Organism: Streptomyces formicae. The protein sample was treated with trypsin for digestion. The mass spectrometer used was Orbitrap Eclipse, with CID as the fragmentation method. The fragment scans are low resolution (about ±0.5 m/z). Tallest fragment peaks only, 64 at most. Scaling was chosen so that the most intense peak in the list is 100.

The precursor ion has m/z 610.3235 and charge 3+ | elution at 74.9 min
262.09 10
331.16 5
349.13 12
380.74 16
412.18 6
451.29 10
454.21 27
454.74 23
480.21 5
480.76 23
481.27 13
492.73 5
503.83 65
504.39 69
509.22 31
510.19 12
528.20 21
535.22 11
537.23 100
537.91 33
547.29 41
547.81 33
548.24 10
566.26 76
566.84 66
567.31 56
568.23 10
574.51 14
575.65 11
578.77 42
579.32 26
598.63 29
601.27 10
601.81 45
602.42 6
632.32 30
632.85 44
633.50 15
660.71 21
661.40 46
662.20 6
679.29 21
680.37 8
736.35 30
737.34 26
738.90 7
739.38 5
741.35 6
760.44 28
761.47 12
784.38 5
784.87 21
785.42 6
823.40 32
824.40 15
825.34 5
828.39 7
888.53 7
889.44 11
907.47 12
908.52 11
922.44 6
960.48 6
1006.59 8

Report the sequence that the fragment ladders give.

Precursor m/z 610.3235, charge 3+, neutral mass 1827.949 Da.

Stepping through the y ions from the C-terminus, beginning from water plus a proton (19.018):
y2 262.09: +243.07 = a gap that may be D + Q, or E + N, or G + W, or R + S (this step gives no order)
y3 349.13: +87.04 = S
y4 509.22: +160.09 = C(+57.02)
y5 566.26: +57.04 = G
y6 679.29: +113.03 = L/I
y7 736.35: +57.06 = G
y8 823.40: +87.05 = S
y9 922.44: +99.04 = V
Difference between MH+ and the last y ion: 906.52 = a gap of unknown composition

From a start of one proton (1.007), the b ions read from the N-terminal end:
b? 661.40: +660.39 = a gap of unknown composition
b? 760.44: +99.04 = V
b? 907.47: +147.03 = F
b? 1006.59: +99.12 = V

What the steps support is (660.39 Da)VFVSGLGC(+57.02)S(243.07 Da); they leave the rest open. L is written for L/I.

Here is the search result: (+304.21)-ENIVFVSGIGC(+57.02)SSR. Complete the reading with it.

660.39 = (+304.21)-ENI (calculated 660.377)
243.07 = SR (calculated 243.133)
Total: 1827.947 Da calculated, 1827.949 Da from the precursor.

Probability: 0.99
Fragment annotation: y5 at 566.26; b8-18^2 at 566.84; b3 at 661.40; b9^2 at 632.85; b7^2 at 547.29; y8 at 823.40; y4 at 509.22; y7 at 736.35; b4 at 760.44; y6 at 679.29; b12^2 at 784.87; y8+i at 824.40; b4+i at 761.47; y4+i at 510.19; b5 at 907.47; y3 at 349.13; b5-18 at 889.44; y10^2 at 535.22; y2 at 262.09; y6+i at 680.37; b6 at 1006.59; b13^2 at 828.39; y8^2 at 412.18; b11^2 at 741.35; y9 at 922.44